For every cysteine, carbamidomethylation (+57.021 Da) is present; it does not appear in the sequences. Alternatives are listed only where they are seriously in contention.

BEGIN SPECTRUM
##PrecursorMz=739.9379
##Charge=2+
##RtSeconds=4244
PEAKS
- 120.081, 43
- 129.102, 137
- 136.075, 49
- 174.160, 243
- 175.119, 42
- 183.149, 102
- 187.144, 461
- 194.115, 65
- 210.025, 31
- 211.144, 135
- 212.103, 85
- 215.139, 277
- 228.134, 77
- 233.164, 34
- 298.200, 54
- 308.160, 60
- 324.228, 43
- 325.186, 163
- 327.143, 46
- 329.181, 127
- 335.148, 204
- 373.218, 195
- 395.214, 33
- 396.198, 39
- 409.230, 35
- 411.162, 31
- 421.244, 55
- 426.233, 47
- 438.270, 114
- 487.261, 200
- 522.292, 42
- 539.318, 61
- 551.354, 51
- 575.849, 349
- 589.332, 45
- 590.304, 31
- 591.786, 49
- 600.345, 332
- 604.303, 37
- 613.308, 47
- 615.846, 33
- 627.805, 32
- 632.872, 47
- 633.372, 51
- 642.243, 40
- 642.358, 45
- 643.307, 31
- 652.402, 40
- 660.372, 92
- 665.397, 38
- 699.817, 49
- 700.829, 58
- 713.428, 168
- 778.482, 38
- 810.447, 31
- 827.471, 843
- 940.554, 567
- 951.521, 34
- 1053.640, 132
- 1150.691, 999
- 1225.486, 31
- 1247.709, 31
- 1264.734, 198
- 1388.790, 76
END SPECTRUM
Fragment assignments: 175.119 -> y1; 373.218 -> y3; 487.261 -> y4; 600.345 -> y5; 713.428 -> y6; 827.471 -> y7; 940.554 -> y8; 1053.640 -> y9; 1150.691 -> y10; 575.849 -> y10++; 1264.734 -> y11; 632.872 -> y11++; 215.139 -> b2; 329.181 -> b3; 426.233 -> b4; 539.318 -> b5; 652.402 -> b6; 810.447 -> y7-NH3; 1247.709 -> y11-NH3; 522.292 -> b5-NH3; 187.144 -> a2; 183.149 -> int. PL-CO; 211.144 -> int. PL; 212.103 -> int. NP; 228.134 -> int. LN; 324.228 -> int. PLI; 325.186 -> int. LNP; 438.270 -> int. LNPL; 551.354 -> int. PLINI; 633.372 -> y11++ 13C
Top candidate: TLNPLINIINPTR
Posterior probability: 99%
Lower-ranked matches: none close
Modifications: none
Elemental formula: C66H115N19O19
Monoisotopic mass: 1477.8617 Da
Mass error: -0.3 ppm
Bonds covered: 10 of 12
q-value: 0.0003
Protein match: Alpha-1,2-mannosidase (CAALFM_CR06030CA, A0A1D8PT50)
Residues: 382-394

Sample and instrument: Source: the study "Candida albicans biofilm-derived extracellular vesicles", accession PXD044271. Sampled organism(s): Candida albicans. Enzyme: trypsin. The measurements were made on Q Exactive HF.